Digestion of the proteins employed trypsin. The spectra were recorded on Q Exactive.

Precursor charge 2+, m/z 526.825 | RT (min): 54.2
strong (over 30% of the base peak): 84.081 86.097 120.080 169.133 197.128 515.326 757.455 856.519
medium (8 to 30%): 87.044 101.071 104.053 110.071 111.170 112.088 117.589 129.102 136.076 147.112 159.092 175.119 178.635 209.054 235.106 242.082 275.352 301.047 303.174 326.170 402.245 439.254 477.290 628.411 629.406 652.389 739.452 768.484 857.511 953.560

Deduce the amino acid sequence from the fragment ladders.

The precursor ion at m/z 526.825 carries charge 2+, so its neutral mass is 1051.635 Da.

Stepping through the y ions from the C-terminus, beginning from water plus a proton (19.018):
y1 175.119: +156.101 = R
y? 303.174: +128.055 = a gap that fits Q, or A + G (order open)
y? 402.245: +99.071 = V
y? 515.326: +113.081 = L/I
y? 628.411: +113.085 = L/I
y? 757.455: +129.044 = E
y? 856.519: +99.064 = V
y? 953.560: +97.041 = P
Spacing between the final y ion and MH+: 99.08 = V

The steps fix VPVELLV(128.055 Da)R, where a mass stands for residues that they leave open. Any L could be I.

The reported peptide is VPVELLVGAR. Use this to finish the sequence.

GA weighs 128.059, for the gap of 128.055.
Its calculated mass is 1051.639 Da, and the precursor gives 1051.635.

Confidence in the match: secure, 99%
Marked peaks: 86.10 -> immonium L/I, 112.09 -> immonium R-NH3, 169.13 -> a2, 175.12 -> y1, 197.13 -> b2, 303.17 -> y3, 326.17 -> int. PVE, 402.25 -> y4, 439.25 -> int. PVEL, 477.29 -> y9^2, 515.33 -> y5, 628.41 -> y6, 739.45 -> y7-H2O, 757.46 -> y7, 856.52 -> y8, 953.56 -> y9